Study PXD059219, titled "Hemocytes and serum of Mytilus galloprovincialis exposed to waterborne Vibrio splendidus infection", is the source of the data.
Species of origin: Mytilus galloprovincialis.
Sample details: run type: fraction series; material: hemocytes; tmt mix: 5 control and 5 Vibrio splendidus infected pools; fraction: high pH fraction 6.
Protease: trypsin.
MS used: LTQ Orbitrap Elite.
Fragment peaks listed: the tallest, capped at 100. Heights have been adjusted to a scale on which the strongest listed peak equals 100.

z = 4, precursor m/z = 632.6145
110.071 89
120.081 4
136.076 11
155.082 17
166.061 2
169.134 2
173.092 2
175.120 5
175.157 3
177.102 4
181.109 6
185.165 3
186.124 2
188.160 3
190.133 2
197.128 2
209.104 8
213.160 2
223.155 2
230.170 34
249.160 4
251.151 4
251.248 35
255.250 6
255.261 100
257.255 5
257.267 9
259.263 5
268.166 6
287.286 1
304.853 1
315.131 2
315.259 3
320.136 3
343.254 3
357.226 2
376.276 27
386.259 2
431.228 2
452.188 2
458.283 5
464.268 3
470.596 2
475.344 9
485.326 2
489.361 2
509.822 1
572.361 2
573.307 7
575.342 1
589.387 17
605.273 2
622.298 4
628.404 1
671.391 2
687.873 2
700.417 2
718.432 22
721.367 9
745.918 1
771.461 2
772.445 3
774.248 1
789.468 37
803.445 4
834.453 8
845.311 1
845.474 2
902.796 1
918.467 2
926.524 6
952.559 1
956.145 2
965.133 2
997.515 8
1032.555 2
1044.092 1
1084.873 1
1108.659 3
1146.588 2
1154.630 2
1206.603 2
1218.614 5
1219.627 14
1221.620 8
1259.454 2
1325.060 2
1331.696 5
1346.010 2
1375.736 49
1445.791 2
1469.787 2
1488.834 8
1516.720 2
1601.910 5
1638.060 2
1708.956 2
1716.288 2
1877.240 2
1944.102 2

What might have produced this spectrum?
[TMT6plex]-IDDK[TMT6plex]ATASDLLHAENVK[TMT6plex]
ID confidence: 99%

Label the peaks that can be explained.
110.071 imm(H)
155.082 int(AT-H2O)
173.092 int(AT)
181.109 int(HA-CO)
209.104 int(HA)
223.155 int(LH-CO)
230.170 whole tag
251.151 int(LH)
315.131 int(AEN)
315.259 a1
343.254 b1
376.276 y1
452.188 int(HAEN)
458.283 b2
475.344 y2
572.361 y3-NH3
573.307 b3
589.387 y3
700.417 y4-H2O
718.432 y4
771.461 y5-H2O
772.445 y5-NH3
789.468 y5
926.524 y6
1375.736 b9
1488.834 b10
1601.910 b11